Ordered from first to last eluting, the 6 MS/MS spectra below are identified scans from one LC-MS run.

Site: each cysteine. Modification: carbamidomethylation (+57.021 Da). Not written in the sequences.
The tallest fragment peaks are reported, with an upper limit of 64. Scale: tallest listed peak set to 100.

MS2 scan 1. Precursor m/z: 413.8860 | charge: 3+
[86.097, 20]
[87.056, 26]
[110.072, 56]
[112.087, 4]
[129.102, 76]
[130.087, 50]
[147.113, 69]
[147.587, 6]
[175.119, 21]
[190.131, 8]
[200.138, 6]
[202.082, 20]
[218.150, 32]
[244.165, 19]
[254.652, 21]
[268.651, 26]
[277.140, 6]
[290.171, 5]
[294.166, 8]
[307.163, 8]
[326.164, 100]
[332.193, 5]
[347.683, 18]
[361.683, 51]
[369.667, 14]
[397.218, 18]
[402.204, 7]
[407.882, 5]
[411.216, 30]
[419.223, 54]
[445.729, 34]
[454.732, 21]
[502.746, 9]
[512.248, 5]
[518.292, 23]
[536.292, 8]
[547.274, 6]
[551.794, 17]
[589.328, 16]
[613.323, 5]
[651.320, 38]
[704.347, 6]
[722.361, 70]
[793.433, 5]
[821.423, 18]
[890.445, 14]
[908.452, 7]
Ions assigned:
| m/z | ion |
|---|---|
| 147.11 | y1 +K |
| 218.15 | y2 +A |
| 332.19 | y3 +N |
| 419.22 | y4 +S |
| 518.29 | y5 +V |
| 589.33 | y6 +A |
| 704.35 | y7 +D |
| 551.79 | y10++ +RIE |
| 294.17 | b2 +HR |
| 147.59 | b2++ |
| 536.29 | b4 +IE |
| 268.65 | b4++ |
| 651.32 | b5 +D |
| 326.16 | b5++ |
| 722.36 | b6 +A |
| 361.68 | b6++ |
| 821.42 | b7 +V |
| 411.22 | b7++ |
| 908.45 | b8 +S |
| 454.73 | b8++ |
| 547.27 | b10++ +NA |
| 129.10 | y1-H2O |
| 130.09 | y1-NH3 |
| 200.14 | y2-H2O |
| 277.14 | b2-NH3 |
| 890.45 | b8-H2O |
| 445.73 | b8-H2O++ |
| 502.75 | b9-H2O++ |
| 793.43 | a7 |
| 407.88 | parent-H2O+++ |
| 202.08 | int SN |
| 86.10 | imm L/I |
| 87.06 | imm N |
| 110.07 | imm H |
| 112.09 | imm R-NH3 |
Match: HRIEDAVSNAK - 99%
Mods: none
Calculated monoisotopic mass: 1238.6367 Da
Bonds covered: 9 of 10
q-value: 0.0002

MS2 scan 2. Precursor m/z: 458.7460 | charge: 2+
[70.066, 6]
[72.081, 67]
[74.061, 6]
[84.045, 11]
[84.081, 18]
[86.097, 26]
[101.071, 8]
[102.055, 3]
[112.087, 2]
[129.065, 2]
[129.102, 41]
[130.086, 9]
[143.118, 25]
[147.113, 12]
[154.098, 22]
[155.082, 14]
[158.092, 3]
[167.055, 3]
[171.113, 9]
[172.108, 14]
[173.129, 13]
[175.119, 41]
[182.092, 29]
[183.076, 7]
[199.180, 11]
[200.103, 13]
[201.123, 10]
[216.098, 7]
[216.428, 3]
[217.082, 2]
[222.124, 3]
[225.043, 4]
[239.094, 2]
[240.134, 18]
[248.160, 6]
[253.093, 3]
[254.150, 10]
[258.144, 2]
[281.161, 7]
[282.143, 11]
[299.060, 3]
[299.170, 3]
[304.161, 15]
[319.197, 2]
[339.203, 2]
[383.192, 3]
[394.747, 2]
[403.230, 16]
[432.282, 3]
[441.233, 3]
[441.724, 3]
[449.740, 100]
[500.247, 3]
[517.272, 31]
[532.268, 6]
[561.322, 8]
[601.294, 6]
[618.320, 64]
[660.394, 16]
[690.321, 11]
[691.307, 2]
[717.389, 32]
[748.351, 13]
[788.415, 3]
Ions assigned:
| m/z | ion |
|---|---|
| 175.12 | y1 +R |
| 304.16 | y2 +E |
| 403.23 | y3 +V |
| 517.27 | y4 +N |
| 618.32 | y5 +T |
| 717.39 | y6 +V |
| 200.10 | b2 +QA |
| 299.17 | b3 +V |
| 158.09 | y1-NH3 |
| 500.25 | y4-NH3 |
| 601.29 | y5-NH3 |
| 182.09 | b2-H2O |
| 183.08 | b2-NH3 |
| 281.16 | b3-H2O |
| 282.14 | b3-NH3 |
| 383.19 | b4-NH3 |
| 101.07 | a1 |
| 172.11 | a2 |
| 449.74 | parent-H2O++ |
| 143.12 | int AV-CO |
| 171.11 | int AV |
| 173.13 | int VT-CO |
| 201.12 | int VT |
| 216.10 | int TN |
| 72.08 | imm V |
| 74.06 | imm T |
| 84.05 | imm E-H2O |
| 102.06 | imm E |
| 112.09 | imm R-NH3 |
Match: QAVTNVER - 99%
Mods: none
Calculated monoisotopic mass: 915.4774 Da
Bonds covered: 6 of 7
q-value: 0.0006
Organism: Frankia alni

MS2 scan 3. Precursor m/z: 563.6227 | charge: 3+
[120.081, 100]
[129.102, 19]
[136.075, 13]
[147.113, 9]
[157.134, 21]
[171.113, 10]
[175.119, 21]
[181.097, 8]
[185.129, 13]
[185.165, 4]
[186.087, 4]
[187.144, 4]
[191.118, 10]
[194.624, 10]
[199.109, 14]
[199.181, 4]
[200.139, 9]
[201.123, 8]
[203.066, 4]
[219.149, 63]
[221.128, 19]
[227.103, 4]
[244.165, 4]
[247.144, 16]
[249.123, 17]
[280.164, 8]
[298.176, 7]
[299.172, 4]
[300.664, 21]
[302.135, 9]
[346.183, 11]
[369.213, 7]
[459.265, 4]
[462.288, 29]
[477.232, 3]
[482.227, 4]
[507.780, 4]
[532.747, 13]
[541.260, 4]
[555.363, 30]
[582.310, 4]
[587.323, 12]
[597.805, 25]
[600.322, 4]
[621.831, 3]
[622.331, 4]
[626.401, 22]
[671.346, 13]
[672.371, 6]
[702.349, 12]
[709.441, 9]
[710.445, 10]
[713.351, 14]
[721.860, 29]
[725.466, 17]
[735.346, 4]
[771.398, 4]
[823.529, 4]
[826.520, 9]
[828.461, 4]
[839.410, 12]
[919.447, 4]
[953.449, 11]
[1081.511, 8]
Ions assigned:
| m/z | ion |
|---|---|
| 175.12 | y1 +R |
| 346.18 | y3 +GN |
| 459.27 | y4 +I |
| 587.32 | y5 +Q |
| 702.35 | y6 +D |
| 839.41 | y7 +H |
| 953.45 | y8 +N |
| 477.23 | y8++ |
| 1081.51 | y9 +Q |
| 541.26 | y9++ |
| 597.81 | y10++ +L |
| 671.35 | y11++ +F |
| 721.86 | y12++ +T |
| 771.40 | y13++ +V |
| 247.14 | b2 +FV |
| 532.75 | y9-NH3++ |
| 713.35 | y12-NH3++ |
| 219.15 | a2 |
| 171.11 | int IG |
| 201.12 | int VT |
| 221.13 | int TF-CO |
| 249.12 | int TF |
| 299.17 | int QIG |
| 120.08 | imm F |
Match: FVTFLQNHDQIGNR - 99%
Mods: none
Calculated monoisotopic mass: 1687.8431 Da
Bonds covered: 12 of 13
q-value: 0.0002
Organism: Frankia alni

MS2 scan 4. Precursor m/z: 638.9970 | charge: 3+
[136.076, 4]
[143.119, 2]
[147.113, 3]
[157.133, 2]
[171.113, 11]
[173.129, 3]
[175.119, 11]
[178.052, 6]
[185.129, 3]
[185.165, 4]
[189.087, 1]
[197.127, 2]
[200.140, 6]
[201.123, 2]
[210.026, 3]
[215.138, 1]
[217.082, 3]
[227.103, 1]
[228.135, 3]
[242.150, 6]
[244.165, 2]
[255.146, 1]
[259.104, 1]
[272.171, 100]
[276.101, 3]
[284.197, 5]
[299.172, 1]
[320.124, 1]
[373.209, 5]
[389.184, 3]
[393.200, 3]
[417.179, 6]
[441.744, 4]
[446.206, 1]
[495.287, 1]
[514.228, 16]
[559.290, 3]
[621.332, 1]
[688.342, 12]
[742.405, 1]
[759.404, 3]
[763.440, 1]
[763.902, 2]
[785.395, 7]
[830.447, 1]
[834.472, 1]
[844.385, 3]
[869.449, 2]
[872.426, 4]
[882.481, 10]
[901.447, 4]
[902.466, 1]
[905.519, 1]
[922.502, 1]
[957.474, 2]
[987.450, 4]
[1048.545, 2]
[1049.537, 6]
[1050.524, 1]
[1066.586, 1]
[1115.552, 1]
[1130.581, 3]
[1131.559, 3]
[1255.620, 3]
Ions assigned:
| m/z | ion |
|---|---|
| 175.12 | y1 +R |
| 272.17 | y2 +P |
| 688.34 | y6 |
| 785.40 | y7 +P |
| 393.20 | y7++ |
| 872.43 | y8 +S |
| 987.45 | y9 +D |
| 1115.55 | y10 +K |
| 763.90 | y14++ |
| 901.45 | y17++ +GAM(ox) |
| 171.11 | b2 +LG |
| 242.15 | b3 +A |
| 389.18 | b4 +M(ox) |
| 446.21 | b5 +G |
| 559.29 | b6 +L |
| 1130.58 | b11 |
| 255.15 | y2-NH3 |
| 869.45 | y17-CH4SO++ |
| 1066.59 | b11-CH4SO |
| 143.12 | a2 |
| 276.10 | int GAM(ox) |
| 299.17 | int GLQ |
| 320.12 | int GFD |
| 417.18 | int PGFD |
| 514.23 | int PPGFD |
Match: LGAM(ox)GLQLKDSPPGFDPR - 99%
Mods: oxidation on M4
Calculated monoisotopic mass: 1913.9669 Da
Bonds covered: 13 of 17
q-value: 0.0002
Organism: Frankia alni

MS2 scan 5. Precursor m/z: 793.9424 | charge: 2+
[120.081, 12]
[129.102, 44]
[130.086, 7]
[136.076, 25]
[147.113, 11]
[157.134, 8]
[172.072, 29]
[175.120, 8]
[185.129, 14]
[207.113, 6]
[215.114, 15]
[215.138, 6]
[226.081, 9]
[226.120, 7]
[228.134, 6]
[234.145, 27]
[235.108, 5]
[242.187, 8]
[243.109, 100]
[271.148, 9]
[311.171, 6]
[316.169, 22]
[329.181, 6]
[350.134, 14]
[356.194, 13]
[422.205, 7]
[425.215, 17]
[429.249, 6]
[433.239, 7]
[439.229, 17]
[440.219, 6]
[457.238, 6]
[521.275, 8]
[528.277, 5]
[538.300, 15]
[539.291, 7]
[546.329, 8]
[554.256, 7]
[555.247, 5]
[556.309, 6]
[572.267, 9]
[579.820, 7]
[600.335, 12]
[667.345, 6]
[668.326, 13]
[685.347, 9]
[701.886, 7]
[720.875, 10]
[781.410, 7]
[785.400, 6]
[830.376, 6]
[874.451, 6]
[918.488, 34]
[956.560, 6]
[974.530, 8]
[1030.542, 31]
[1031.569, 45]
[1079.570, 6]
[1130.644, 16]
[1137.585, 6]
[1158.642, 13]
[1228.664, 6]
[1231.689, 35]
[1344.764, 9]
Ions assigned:
| m/z | ion |
|---|---|
| 234.15 | y2 +KS |
| 918.49 | y9 |
| 1031.57 | y10 +L |
| 1130.64 | y11 +V |
| 1231.69 | y12 +T |
| 1344.76 | y13 +I |
| 172.07 | b2 +NG |
| 243.11 | b3 +A |
| 356.19 | b4 +I |
| 457.24 | b5 +T |
| 556.31 | b6 +V |
| 226.08 | b3-NH3 |
| 439.23 | b5-H2O |
| 440.22 | b5-NH3 |
| 538.30 | b6-H2O |
| 215.11 | a3 |
| 429.25 | a5 |
| 157.13 | int AI-CO |
| 185.13 | int AI |
| 215.14 | int IT |
| 242.19 | int IK |
Match: NGAITVLGNTADLIKS - 90%
Mods: none
Calculated monoisotopic mass: 1585.8675 Da
Bonds covered: 7 of 15
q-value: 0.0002
Organism: Frankia alni

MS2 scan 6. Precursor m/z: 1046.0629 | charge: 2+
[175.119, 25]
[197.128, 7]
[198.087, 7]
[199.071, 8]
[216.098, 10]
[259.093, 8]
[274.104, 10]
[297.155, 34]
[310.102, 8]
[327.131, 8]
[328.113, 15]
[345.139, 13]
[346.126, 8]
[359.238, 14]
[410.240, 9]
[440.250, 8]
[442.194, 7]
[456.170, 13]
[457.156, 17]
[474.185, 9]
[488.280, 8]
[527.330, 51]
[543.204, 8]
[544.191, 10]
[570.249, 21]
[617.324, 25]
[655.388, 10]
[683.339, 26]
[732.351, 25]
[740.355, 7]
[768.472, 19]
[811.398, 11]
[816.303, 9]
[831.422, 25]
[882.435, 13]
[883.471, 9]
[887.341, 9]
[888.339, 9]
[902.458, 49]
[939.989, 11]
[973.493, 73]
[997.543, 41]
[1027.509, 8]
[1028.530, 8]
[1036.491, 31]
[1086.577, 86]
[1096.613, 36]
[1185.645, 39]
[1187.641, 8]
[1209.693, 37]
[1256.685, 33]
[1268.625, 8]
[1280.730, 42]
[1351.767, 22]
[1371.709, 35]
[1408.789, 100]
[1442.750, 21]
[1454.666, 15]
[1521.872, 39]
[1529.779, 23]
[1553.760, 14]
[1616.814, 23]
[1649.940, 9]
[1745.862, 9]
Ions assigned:
| m/z | ion |
|---|---|
| 175.12 | y1 +R |
| 359.24 | y3 +AL |
| 527.33 | y5 +PA |
| 655.39 | y6 +Q |
| 768.47 | y7 +L |
| 997.54 | y9 +ND |
| 1096.61 | y10 +V |
| 1209.69 | y11 +L |
| 1280.73 | y12 +A |
| 1351.77 | y13 +A |
| 1408.79 | y14 +G |
| 1521.87 | y15 +L |
| 1649.94 | y16 +Q |
| 274.10 | b3 +TGD |
| 442.19 | b5 +PA |
| 570.25 | b6 +Q |
| 683.34 | b7 +L |
| 740.36 | b8 +G |
| 811.40 | b9 +A |
| 882.44 | b10 +A |
| 297.16 | int PAQ |
| 410.24 | int PAQL |
Match: TGDPAQLGAALVNDLQPAALR - 95%
Mods: none
Calculated monoisotopic mass: 2090.1120 Da
Bonds covered: 14 of 20
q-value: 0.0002
Organism: Frankia alni
Likely co-fragmented peptide: QSEESSADAVLAAVDEELAR (2+, m/z 1045.50): b2 216.10, b3 345.14, b4 474.19, y4 488.28, y5 617.32, y6 732.35, y7 831.42, y8 902.46, y9 973.49, y10 1086.58, y11 1185.65, y12 1256.69, y13 1371.71, y14 1442.75, y15 1529.78, y16 1616.81, y17 1745.86

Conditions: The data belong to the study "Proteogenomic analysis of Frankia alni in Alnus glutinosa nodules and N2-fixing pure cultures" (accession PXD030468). The sample material stems from Frankia alni. Proteogenomic comparison of the nitrogen-fixing actinobacterium Frankia alni in symbiosis (Alnus glutinosa root nodules, 21 days after inoculation) with nitrogen-replete pure cultures grown on propionate and ammonium. Proteins were quantified by spectral counting to find those more or less abundant in nodules. Sample details: strain: ACN14a. Proteins were digested with trypsin. Data were collected on Q Exactive HF.